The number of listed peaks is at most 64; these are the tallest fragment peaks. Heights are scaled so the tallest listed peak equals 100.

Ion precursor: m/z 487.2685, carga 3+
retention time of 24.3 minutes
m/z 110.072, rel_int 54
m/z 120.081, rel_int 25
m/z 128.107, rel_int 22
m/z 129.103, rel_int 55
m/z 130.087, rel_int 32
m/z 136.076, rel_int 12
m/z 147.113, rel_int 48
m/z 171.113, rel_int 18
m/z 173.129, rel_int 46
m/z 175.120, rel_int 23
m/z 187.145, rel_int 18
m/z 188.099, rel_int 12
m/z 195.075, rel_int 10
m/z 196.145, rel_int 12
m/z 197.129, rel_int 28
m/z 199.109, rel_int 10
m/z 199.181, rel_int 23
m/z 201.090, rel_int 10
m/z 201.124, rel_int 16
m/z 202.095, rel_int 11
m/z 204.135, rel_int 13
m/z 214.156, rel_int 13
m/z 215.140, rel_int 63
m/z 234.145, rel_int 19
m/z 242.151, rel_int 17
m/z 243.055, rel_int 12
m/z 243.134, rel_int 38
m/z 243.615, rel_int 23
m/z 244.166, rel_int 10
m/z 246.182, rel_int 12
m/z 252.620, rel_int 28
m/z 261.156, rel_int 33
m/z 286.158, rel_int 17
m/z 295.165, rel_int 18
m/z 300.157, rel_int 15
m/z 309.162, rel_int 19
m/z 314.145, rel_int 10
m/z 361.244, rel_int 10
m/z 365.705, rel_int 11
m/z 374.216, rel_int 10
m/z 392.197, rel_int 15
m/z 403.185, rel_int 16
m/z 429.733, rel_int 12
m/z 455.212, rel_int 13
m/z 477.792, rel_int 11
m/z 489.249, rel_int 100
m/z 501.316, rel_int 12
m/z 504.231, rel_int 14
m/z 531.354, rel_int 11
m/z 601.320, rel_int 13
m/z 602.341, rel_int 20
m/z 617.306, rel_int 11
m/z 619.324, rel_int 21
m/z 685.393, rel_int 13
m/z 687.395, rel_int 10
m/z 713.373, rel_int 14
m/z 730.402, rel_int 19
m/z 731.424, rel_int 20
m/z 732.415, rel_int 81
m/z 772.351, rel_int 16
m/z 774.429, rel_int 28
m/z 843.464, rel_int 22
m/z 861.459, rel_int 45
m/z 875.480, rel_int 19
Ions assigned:
- 110.07: immonium H
- 129.10: y1-H2O+
- 130.09: y1-NH3+
- 147.11: y1+
- 202.10: b4++
- 204.14: y2+
- 243.62: b5-H2O++
- 252.62: b5++
- 261.16: y3+
- 300.16: b6-H2O++
- 309.16: b6++
- 365.71: b7++
- 392.20: y4+
- 403.19: b4+
- 429.73: b8++
- 489.25: y5+
- 504.23: b5+
- 730.40: b7+
Putative peptide: HAGHTLLQIPMGGK (confidence 0.99)
Modifications: none; Formula: C64H106N20O17S; Monoisotopic mass: 1458.7766 Da; Error: +4.9 ppm; Explained intensity: 36%; From protein: Nitric oxide-associated protein 1 (NOA1, Q8NC60); Protein positions: 581-594; Organism: Homo sapiens; Neutral mass: 1458.784 Da

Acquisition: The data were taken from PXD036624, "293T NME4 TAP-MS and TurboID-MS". The sample was sourced from Homo sapiens. Recorded for this sample: strain: HEK293T; material: cells; treatment: bait: NME4. Protease for the digest: trypsin. Spectra from Q Exactive HF, fragmentation method HCD.